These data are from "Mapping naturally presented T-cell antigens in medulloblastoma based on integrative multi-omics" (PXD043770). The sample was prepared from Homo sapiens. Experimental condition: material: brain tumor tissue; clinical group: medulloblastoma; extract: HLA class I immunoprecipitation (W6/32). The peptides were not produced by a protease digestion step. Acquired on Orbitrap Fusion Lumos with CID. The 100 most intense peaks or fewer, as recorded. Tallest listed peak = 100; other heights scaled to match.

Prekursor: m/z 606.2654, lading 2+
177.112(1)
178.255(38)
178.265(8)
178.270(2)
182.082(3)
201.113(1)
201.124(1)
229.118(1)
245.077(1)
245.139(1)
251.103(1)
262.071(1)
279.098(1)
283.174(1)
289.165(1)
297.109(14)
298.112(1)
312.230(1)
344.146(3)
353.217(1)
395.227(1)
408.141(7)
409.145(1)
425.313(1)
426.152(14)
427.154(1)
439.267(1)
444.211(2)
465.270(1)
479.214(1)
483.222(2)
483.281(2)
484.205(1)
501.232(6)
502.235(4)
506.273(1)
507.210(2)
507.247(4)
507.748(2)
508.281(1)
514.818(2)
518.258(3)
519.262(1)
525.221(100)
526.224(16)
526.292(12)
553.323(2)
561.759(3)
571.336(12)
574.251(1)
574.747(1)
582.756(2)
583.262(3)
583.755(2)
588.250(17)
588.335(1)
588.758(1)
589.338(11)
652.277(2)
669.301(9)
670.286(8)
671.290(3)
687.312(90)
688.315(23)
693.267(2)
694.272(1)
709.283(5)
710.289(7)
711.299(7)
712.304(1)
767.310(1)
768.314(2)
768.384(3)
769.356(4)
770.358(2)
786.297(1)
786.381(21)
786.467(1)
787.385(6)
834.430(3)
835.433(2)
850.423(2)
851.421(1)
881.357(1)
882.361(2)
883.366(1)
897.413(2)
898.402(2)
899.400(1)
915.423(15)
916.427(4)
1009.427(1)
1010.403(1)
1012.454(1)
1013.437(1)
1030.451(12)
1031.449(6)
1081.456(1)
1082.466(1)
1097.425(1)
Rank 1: ISENGWVEDY
Estimated confidence: secure
Not ruled out: none close
Calculated monoisotopic mass: 1210.5142 Da | Share of listed intensity explained: 68% | Bonds covered: 8 of 9 | Order not fixed by the main ion series: I1-S2
Peak assignments: 182.082: y1, 201.124: b2, 229.118: int VE, 245.077: int ED, 279.098: y2-18, 297.109: y2, 298.112: y2 isotope, 344.146: int VED, 408.141: y3-18, 409.145: y3-18 isotope, 426.152: y3, 427.154: y3 isotope, 444.211: b4, 483.222: b5-18, 484.205: b5-17, 501.232: b5, 502.235: b5 isotope, 507.210: y4-18, 525.221: y4, 526.224: y4 isotope, 669.301: b6-18, 670.286: b6-17, 671.290: b6-17 isotope, 687.312: b6, 688.315: b6 isotope, 769.356: b7-17, 770.358: b7-17 isotope, 786.381: b7, 787.385: b7 isotope, 882.361: y7, 883.366: y7 isotope, 897.413: b8-18, 898.402: b8-17, 899.400: b8-17 isotope, 915.423: b8, 916.427: b8 isotope, 1030.451: b9, 1031.449: b9 isotope